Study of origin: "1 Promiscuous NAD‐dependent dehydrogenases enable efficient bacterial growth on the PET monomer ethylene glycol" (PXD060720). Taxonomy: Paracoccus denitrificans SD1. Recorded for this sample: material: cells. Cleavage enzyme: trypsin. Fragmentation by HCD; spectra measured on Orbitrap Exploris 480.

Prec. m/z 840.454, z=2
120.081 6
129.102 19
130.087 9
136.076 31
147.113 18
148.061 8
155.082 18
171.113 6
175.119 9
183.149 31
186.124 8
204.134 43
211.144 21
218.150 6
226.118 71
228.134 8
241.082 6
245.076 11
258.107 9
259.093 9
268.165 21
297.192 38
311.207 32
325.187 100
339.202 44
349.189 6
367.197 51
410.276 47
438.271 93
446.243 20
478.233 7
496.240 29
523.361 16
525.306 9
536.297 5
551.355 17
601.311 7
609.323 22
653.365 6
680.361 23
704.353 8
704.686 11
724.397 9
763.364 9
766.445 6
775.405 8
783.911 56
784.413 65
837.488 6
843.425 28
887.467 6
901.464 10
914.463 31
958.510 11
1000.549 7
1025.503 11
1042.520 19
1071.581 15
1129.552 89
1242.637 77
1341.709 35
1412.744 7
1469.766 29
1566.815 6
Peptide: LPGAVISQAYALEYGK
ID confidence: 99%
Formula: C78H122N18O23; Monoisotopic mass: 1678.8930 Da; Protein match: Adenine phosphoribosyltransferase (apt, A1B843); Location: 95-110; Protein's organism: Paracoccus denitrificans; Order not shown by the fragments: none
Peaks accounted for: 147.113 (y1), 204.134 (y2), 367.197 (y3), 496.240 (y4), 609.323 (y5), 680.361 (y6), 843.425 (y7), 914.463 (y8), 1042.520 (y9), 1129.552 (y10), 1242.637 (y11), 1341.709 (y12), 1412.744 (y13), 1469.766 (y14), 1566.815 (y15), 783.911 (y15^2), 211.144 (b2), 268.165 (b3), 339.202 (b4), 438.271 (b5), 551.355 (b6), 766.445 (b8), 837.488 (b9), 1000.549 (b10), 1071.581 (b11), 129.102 (y1-H2O), 130.087 (y1-NH3), 186.124 (y2-H2O), 349.189 (y3-H2O), 478.233 (y4-H2O), 775.405 (y15-NH3^2), 183.149 (a2), 311.207 (a4), 410.276 (a5), 523.361 (a6), 155.082 (internal PG), 171.113 (internal AV), 226.118 (internal PGA), 228.134 (internal GAV), 325.187 (internal PGAV), 525.306 (internal PGAVIS), 136.076 (Imm-Y), 784.413 (y15^2 13C)